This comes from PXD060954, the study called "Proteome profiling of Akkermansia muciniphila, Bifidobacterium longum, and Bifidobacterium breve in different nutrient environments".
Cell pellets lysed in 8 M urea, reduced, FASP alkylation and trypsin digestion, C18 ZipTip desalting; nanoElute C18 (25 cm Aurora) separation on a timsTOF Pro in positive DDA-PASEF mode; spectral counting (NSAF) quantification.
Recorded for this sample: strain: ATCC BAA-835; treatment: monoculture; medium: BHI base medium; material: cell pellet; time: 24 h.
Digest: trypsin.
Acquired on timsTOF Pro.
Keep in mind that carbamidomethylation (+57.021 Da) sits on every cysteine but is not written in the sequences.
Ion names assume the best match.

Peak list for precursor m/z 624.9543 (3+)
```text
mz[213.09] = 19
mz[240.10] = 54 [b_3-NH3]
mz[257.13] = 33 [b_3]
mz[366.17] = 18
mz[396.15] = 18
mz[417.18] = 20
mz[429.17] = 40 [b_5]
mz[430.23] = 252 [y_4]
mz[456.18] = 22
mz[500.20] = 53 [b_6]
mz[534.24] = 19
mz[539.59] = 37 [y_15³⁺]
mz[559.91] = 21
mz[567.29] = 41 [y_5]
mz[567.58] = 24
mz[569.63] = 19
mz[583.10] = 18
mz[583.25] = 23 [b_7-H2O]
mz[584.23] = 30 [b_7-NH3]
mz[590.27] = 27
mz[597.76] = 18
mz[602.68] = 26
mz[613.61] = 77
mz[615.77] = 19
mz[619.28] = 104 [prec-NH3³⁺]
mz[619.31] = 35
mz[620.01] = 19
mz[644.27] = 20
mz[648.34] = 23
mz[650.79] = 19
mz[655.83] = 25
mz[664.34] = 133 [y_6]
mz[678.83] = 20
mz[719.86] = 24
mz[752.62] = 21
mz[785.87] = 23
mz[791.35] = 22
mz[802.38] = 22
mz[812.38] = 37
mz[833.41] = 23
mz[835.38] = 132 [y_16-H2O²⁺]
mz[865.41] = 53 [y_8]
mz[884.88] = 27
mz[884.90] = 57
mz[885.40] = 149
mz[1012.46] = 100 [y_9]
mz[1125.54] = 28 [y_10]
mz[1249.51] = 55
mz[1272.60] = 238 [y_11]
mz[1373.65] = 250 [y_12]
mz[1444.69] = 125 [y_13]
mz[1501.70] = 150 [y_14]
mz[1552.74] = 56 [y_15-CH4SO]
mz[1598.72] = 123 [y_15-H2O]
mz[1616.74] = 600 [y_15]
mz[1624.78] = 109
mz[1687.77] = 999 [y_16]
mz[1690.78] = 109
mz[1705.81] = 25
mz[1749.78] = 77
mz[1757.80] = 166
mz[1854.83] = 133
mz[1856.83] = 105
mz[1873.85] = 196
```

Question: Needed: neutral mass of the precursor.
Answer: M = (m/z − 1.00728) × 3 = 1871.841 Da.

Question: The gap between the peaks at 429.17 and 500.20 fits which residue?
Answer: The residue matching the gap of 71.03 is alanine (A), residue mass 71.04.

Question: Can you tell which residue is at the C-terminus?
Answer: Residue: lysine (K).

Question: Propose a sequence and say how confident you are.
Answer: NAAN(+0.98)GATFLM(+15.99)NSPHPADK, probable